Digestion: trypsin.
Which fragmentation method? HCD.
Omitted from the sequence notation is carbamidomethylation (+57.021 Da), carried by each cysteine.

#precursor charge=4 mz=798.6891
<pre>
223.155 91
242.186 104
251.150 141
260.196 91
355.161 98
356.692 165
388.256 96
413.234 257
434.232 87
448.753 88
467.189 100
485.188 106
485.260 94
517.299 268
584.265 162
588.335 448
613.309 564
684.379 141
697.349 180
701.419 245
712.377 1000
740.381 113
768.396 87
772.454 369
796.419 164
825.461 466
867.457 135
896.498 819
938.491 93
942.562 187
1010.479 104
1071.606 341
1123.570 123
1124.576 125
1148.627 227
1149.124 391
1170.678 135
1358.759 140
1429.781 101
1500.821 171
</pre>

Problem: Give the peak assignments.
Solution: [(223.16, "a2"), (242.19, "y2-H2O"), (251.15, "b2"), (260.20, "y2"), (356.69, "b6(2+)"), (388.26, "y3"), (413.23, "b7(2+)"), (448.75, "b8(2+)"), (517.30, "y4"), (584.27, "PNGSEV internal"), (588.34, "y5"), (613.31, "b5"), (684.38, "a6"), (701.42, "y6"), (712.38, "b6"), (740.38, "b14(2+)"), (772.45, "y7"), (825.46, "b7"), (896.50, "b8"), (942.56, "y8"), (1071.61, "y9"), (1148.63, "y22(2+)"), (1149.12, "y22(2+)+i"), (1170.68, "y10"), (1358.76, "y12"), (1429.78, "y13"), (1500.82, "y14")]

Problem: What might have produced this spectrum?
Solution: HIYAQVIAPNGSEVLVAASTVEK[Acetyl]AIAEQLK
How sure: probable
Alternatives: none